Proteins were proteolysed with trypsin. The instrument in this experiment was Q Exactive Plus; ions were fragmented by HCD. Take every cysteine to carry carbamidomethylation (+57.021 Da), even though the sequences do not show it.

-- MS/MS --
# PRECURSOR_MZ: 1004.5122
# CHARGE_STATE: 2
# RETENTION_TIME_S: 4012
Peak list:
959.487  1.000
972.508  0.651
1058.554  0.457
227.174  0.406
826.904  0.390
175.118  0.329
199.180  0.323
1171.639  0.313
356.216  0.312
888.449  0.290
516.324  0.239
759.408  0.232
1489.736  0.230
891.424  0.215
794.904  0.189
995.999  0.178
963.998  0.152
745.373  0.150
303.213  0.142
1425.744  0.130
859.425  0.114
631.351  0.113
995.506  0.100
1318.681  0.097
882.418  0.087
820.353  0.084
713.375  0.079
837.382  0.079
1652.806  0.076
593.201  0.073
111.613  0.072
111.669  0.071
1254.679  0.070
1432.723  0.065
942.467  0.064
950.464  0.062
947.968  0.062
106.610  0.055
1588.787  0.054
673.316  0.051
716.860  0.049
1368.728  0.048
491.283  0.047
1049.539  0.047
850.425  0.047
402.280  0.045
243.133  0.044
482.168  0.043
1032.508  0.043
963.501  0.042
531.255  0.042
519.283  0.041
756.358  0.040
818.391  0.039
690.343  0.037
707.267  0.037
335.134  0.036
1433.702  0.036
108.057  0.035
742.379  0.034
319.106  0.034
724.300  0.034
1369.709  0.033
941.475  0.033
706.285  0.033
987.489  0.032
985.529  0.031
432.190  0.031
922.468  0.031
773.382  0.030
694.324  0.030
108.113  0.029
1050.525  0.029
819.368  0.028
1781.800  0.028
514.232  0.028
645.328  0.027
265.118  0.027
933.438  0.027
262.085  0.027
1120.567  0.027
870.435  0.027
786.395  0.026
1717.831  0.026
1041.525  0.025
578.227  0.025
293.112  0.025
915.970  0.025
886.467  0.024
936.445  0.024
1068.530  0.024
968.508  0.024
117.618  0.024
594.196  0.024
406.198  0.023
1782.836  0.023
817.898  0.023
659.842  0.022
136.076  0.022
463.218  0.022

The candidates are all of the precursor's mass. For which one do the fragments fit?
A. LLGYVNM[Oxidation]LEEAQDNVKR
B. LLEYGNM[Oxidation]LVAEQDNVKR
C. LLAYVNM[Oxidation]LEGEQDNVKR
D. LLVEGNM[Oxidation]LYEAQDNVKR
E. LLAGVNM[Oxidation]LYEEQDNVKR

B. b and y ions with a match: 11 for A, 28 for B, 11 for C, 13 for D and 11 for E.

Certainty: confident, 99%
Labelled peaks: imm Y = 136.076, y(1) = 175.118, a(2) = 199.180, b(2) = 227.174, internal LE = 243.133, internal NM[Oxidation] = 262.085, internal EY-CO = 265.118, internal EY = 293.112, y(2) = 303.213, internal GNM[Oxidation] = 319.106, internal YGN = 335.134, b(3) = 356.216, y(3) = 402.280, internal LEY = 406.198, internal GNM[Oxidation]L = 432.190, internal LEYG = 463.218, internal YGNM[Oxidation] = 482.168, a(4) = 491.283, y(4) = 516.324, b(4) = 519.283, y(5) = 631.351, y(11)^2 = 659.842, b(6)-NH3 = 673.316, b(6) = 690.343, y(13)-CH4SO^2 = 713.375, y(12)^2 = 716.860, y(6)-NH3 = 742.379, y(13)^2 = 745.373, y(6) = 759.408, b(7)-CH4SO = 773.382, y(14)-CH4SO^2 = 794.904, y(14)-H2O^2 = 817.898, y(14)-NH3^2 = 818.391, b(7)-H2O = 819.368, b(7)-NH3 = 820.353, y(14)^2 = 826.904, b(7) = 837.382, y(15)-CH4SO^2 = 859.425, y(7)-H2O = 870.435, y(15)-H2O^2 = 882.418, b(8)-CH4SO = 886.467, y(7) = 888.449, y(15)^2 = 891.424, y(16)-CH4SO^2 = 915.970, a(8) = 922.468, b(8)-NH3 = 933.438, y(8)-H2O = 941.475, y(8)-NH3 = 942.467, y(16)^2 = 947.968, b(8) = 950.464, y(8) = 959.487, prec-CH4SO^2 = 972.508, b(9)-CH4SO = 985.529, prec-H2O^2 = 995.506, prec-NH3^2 = 995.999, b(9)-NH3 = 1032.508, y(9)-NH3 = 1041.525, b(9) = 1049.539, y(9) = 1058.554, b(10) = 1120.567, y(10) = 1171.639, y(11)-CH4SO = 1254.679, y(11) = 1318.681, y(13)-CH4SO = 1425.744, y(12) = 1432.723, y(13) = 1489.736, y(14) = 1652.806